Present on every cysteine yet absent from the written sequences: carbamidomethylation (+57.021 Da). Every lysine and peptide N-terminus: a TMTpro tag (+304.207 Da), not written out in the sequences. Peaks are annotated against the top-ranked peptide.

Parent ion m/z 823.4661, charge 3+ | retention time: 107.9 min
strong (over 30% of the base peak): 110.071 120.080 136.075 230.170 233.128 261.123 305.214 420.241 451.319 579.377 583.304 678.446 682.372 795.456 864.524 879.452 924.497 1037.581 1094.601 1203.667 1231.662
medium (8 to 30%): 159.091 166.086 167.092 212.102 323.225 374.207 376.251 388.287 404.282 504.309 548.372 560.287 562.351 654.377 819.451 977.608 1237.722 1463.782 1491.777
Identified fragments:
451.32  y(1) +K
579.38  y(2) +Q
678.45  y(3) +V
864.52  y(4) +W
977.61  y(5) +L
1237.72  y(7) +PY
420.24  b(1) +D
583.30  b(2) +Y
682.37  b(3) +V
795.46  b(4) +L
924.50  b(5) +E
1037.58  b(6) +L
1094.60  b(7) +G
1231.66  b(8) +H
1491.78  b(10) +PY
562.35  y(2)-NH3
654.38  a(3)
1203.67  a(8)
1463.78  a(10)
233.13  int. PY-CO
261.12  int. PY
374.21  int. PYL
560.29  int. PYLW
110.07  H immonium
136.08  Y immonium
159.09  W immonium
305.21  intact tag
Peptide matches:
1. DYVLELGHPYLWVQK, probability 0.99
PTMs: only the fixed ones | Formula: C106[13C]14H180N22[15N]4O29 | Monoisotopic mass: 2467.3761 Da | Matched intensity: 81% | Protein match: THO complex subunit 5 homolog (Thoc5, Q8BKT7)

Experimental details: Biological source: Mus musculus. Conditions of this sample: material: chondrocytes; extract: total protein (unenriched); fraction: 01. Proteins were proteolysed with trypsin. The instrument used was Orbitrap Fusion Lumos.